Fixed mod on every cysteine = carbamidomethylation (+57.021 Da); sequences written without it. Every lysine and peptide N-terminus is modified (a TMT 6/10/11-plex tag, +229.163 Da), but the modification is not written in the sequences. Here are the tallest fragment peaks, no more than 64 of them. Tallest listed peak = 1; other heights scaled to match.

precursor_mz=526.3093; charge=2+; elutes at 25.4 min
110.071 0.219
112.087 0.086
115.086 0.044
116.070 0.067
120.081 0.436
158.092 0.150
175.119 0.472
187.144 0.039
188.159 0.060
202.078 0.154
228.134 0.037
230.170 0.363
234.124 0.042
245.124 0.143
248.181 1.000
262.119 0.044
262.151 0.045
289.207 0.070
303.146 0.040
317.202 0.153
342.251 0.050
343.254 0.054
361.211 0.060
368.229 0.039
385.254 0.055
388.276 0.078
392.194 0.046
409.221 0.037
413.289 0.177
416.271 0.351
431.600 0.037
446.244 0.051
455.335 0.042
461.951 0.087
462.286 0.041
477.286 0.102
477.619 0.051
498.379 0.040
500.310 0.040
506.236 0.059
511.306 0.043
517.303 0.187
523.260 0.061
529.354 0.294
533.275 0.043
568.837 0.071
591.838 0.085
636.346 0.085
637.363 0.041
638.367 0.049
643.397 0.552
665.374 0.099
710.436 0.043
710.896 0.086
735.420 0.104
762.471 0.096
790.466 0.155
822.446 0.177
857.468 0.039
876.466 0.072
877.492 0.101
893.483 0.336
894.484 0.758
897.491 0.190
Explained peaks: 175.12 is y1; 262.15 is y2; 409.22 is y3; 523.26 is y4; 636.35 is y5; 735.42 is y6; 317.20 is b1; 416.27 is b2; 529.35 is b3; 643.40 is b4; 790.47 is b5; 877.49 is b6; 158.09 is y1-NH3; 245.12 is y2-NH3; 392.19 is y3-NH3; 506.24 is y4-NH3; 289.21 is a1; 388.28 is a2; 762.47 is a5; 517.30 is prec-H2O(2+); 228.13 is int IN; 234.12 is int NF-CO; 262.12 is int NF; 112.09 is imm. R-NH3; 120.08 is imm. F; 230.17 is intact tag
Peptide call: SVINFSR
Assignment confidence: almost certain, 99%
PTMs: only the fixed ones
Formula: C44[13C]4H79N12[15N]O13
Theoretical neutral mass: 1050.6025 Da
Matched intensity: 48%
Bond coverage: 6 of 6

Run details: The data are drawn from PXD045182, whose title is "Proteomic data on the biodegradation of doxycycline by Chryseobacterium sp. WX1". The sample was obtained from Chryseobacterium sp. P567. Sample details: strain: WX1; material: cells; time: 24 h; medium: doxycycline degradation medium. Digestion protease: trypsin. The measurements used Orbitrap Exploris 480 as the mass spectrometer and HCD for fragmentation.